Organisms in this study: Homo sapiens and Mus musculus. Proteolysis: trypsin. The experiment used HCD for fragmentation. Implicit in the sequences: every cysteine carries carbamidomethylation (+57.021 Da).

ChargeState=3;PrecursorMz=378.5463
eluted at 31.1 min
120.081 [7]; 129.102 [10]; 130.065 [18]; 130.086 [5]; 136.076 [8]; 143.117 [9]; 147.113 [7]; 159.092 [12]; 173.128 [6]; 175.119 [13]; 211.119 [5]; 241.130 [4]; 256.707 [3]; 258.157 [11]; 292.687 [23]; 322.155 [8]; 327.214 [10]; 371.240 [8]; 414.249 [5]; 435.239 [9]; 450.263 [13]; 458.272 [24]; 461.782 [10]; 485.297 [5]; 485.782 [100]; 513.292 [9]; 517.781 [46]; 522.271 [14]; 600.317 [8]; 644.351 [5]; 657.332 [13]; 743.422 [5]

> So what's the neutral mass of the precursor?
The m/z less the proton mass (1.00728), all multiplied by 3, is 1132.617 Da.

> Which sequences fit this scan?
1. VARVWSLM(+15.99)R | 99%

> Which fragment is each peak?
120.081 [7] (unknown); 129.102 [10] (unknown); 130.065 [18] (unknown); 130.086 [5] (unknown); 136.076 [8] (unknown); 143.117 [9] (a2); 147.113 [7] (unknown); 159.092 [12] (imm W); 173.128 [6] (unknown); 175.119 [13] (y1); 211.119 [5] (unknown); 241.130 [4] (unknown); 256.707 [3] (unknown); 258.157 [11] (y2-CH4SO); 292.687 [23] (unknown); 322.155 [8] (y2); 327.214 [10] (b3); 371.240 [8] (y3-CH4SO); 414.249 [5] (unknown); 435.239 [9] (y3); 450.263 [13] (unknown); 458.272 [24] (y4-CH4SO); 461.782 [10] (unknown); 485.297 [5] (unknown); 485.782 [100] (y8-CH4SO++); 513.292 [9] (internal-ARVW); 517.781 [46] (y8++); 522.271 [14] (y4); 600.317 [8] (unknown); 644.351 [5] (y5-CH4SO); 657.332 [13] (unknown); 743.422 [5] (y6-CH4SO)

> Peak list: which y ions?
y1, y2, y3, y4 and y8.

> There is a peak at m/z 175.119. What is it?
m/z 175.119 is y1: the last residue (R), charge 1+.

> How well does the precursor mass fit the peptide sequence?
Theoretical m/z = 378.5465, thus error = -0.4 ppm.